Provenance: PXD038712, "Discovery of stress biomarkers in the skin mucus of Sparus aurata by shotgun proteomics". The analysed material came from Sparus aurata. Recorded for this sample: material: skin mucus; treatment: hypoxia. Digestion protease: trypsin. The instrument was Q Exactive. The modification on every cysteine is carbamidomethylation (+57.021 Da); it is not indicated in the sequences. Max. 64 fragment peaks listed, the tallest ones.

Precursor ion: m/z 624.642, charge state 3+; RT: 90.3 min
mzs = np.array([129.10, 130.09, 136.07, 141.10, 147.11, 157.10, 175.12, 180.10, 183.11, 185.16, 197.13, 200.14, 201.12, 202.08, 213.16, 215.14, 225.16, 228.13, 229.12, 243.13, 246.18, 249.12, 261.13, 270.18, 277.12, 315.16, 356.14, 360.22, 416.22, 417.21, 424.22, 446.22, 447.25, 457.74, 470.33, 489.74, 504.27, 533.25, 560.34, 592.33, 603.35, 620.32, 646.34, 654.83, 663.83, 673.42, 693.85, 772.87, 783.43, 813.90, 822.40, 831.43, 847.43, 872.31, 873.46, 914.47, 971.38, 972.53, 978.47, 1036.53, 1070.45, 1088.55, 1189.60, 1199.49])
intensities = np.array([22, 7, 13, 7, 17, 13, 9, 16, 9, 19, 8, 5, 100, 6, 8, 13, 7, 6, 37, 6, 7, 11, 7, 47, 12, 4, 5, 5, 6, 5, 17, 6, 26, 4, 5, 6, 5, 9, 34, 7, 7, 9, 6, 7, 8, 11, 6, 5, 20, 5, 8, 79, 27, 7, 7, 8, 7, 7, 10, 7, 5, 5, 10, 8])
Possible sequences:
1. DLVSMHTDGNEIISNVK - near certain, 99%
Mods: none
Intensity explained: 41%
Cleavages seen: 12 of 16
Organism: Sparus aurata
Neutral mass: 1870.904 Da
Residues the ladder does not order: D1-L2, S4-M5, D8-N10
Assignments: y1-H2O at 129.10; y1-NH3 at 130.09; y1 at 147.11; a2 at 201.12; b2 at 229.12; y2 at 246.18; int. ISN at 315.16; int. SMH at 356.14; y3 at 360.22; y4 at 447.25; y5 at 560.34; y12-H2O 2+ at 654.83; y12 2+ at 663.83; y6 at 673.42; y14 2+ at 772.87; y15-NH3 2+ at 813.90; y15 2+ at 822.40; b10 at 1070.45; y10 at 1088.55; y11 at 1189.60; b11 at 1199.49
Probable second peptide in the scan: GVLM[Oxidation]PMVETVR, charge 2, m/z 624.33; its peaks: b2 at 157.10; y1 at 175.12; b3 at 270.18; b4 at 417.21; y4 at 504.27; y5 at 603.35; y7 at 831.43; y8 at 978.47